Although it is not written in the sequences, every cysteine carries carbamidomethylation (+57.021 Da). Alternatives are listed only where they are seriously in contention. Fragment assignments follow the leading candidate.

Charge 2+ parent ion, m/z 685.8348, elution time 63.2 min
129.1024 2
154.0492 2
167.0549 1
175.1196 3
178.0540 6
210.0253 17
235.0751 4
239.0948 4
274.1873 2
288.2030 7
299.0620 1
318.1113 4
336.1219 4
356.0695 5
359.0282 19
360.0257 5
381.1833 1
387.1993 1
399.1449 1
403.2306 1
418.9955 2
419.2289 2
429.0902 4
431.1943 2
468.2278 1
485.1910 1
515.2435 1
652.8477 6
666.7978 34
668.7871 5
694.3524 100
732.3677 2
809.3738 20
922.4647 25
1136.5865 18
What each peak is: y1 at 175.1196; b2 at 235.0751; b3-H2O at 318.1113; b3 at 336.1219; b4-H2O at 431.1943; y6 at 694.3524; y7 at 809.3738; y8 at 922.4647; y10 at 1136.5865
Best candidate: SM[Oxidation]TLLDPTYASR [high]
Modified residues: oxidation on M2; Error: +0.2 ppm; Matched intensity: 57%; Cleavages seen: 6 of 11; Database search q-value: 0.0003; From protein: dolichyl-diphosphooligosaccharide--protein glycotransferase (CHLRE_09g387245v5, A0A2K3DDT9); Protein positions: 326-337; Species: Chlamydomonas reinhardtii; Order not fixed by the main ion series: S1-M2, P7-S11

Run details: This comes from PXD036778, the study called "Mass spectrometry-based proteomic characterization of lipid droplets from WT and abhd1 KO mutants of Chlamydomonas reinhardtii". The analysed material came from Chlamydomonas reinhardtii. Sample details: material: isolated lipid droplets; treatment: nitrogen starvation; genotype: abhd1-1 knockout. Proteins were cut into peptides with trypsin. Tandem mass spectra were obtained on Q Exactive HF.